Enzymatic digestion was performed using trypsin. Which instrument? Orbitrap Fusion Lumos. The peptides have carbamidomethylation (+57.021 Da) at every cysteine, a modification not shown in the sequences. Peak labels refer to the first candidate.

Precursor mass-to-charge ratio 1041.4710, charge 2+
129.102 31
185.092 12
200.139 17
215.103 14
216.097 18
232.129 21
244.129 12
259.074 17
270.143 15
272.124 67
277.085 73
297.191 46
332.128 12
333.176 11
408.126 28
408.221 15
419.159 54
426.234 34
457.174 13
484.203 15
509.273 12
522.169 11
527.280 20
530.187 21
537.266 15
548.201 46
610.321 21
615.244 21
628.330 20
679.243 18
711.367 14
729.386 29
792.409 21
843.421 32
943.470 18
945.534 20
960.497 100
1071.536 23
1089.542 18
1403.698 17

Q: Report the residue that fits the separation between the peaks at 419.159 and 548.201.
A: The residue mass of glutamate (E) is 129.043, which matches the gap of 129.042.

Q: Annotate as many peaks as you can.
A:
232.129  y(2)
333.176  y(3)
792.409  y(7)
960.497  y(9)
1089.542  y(10)
1403.698  y(13)
272.124  b(3)
419.159  b(4)
548.201  b(5)
679.243  b(6)
215.103  y(2)-NH3
943.470  y(9)-NH3
1071.536  y(10)-H2O
484.203  b(5)-CH4SO
530.187  b(5)-H2O
615.244  b(6)-CH4SO
244.129  a(3)
200.139  int AK
216.097  int TN
259.074  int M[Oxidation]E-H2O
277.085  int M[Oxidation]E
297.191  int PAK
408.126  int M[Oxidation]EM
426.234  int EPAK
522.169  int M[Oxidation]EMN
527.280  int PAKET
628.330  int PAKETT

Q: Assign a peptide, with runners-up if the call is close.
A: DGVM[Oxidation]EMNSIEPAKETTTNV (confident)

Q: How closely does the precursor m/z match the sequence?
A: The calculated m/z is 1041.4719, so the error is -0.9 ppm.

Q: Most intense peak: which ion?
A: Peak m/z 960.497 -> y(9): the last 9 residues (PAKETTTNV), charge 1+.